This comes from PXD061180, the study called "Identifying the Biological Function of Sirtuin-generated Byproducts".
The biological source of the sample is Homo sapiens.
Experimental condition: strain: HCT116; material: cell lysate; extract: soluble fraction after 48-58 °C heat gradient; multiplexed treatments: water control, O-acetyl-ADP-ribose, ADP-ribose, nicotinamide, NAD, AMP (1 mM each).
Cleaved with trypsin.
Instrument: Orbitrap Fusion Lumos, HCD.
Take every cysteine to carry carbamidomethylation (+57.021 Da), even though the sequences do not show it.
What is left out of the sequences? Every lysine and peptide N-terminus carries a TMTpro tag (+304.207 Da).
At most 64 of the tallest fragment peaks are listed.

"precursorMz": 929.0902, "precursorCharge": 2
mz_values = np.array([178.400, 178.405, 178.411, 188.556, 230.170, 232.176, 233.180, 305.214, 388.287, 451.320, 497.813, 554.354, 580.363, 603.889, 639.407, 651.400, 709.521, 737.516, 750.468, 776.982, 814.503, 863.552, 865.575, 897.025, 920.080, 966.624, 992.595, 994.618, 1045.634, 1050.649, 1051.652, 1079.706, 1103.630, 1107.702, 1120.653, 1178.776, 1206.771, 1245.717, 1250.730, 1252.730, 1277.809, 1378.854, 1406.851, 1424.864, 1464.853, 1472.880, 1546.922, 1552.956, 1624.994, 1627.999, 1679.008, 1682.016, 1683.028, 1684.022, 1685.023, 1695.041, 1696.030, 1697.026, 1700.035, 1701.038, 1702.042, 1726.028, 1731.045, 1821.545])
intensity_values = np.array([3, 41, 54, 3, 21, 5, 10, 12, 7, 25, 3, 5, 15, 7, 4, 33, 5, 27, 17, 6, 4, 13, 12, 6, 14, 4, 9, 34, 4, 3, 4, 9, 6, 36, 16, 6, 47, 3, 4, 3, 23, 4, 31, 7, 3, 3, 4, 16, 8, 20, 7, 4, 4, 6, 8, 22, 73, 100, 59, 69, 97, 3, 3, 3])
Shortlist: {"KQEIVAEK": "90%"}
Modified residues: only the fixed ones
Chemical formula: C65[13C]21H148N14[15N]6O23
Share of listed intensity explained: 37%
Species: Homo sapiens
Observed mass: 1856.166 Da
Residues the ladder does not order: none
Peaks accounted for: 305.214 cleaved tag, 451.320 y1, 554.354 b4++, 580.363 y2, 603.889 b5++, 639.407 b6++, 651.400 y3, 709.521 a1, 737.516 b1, 750.468 y4, 863.552 y5, 865.575 b2, 920.080 prec-H2O++, 966.624 a3, 992.595 y6, 994.618 b3, 1079.706 a4, 1103.630 y7-NH3, 1107.702 b4, 1120.653 y7, 1178.776 a5, 1206.771 b5, 1277.809 b6, 1378.854 a7, 1406.851 b7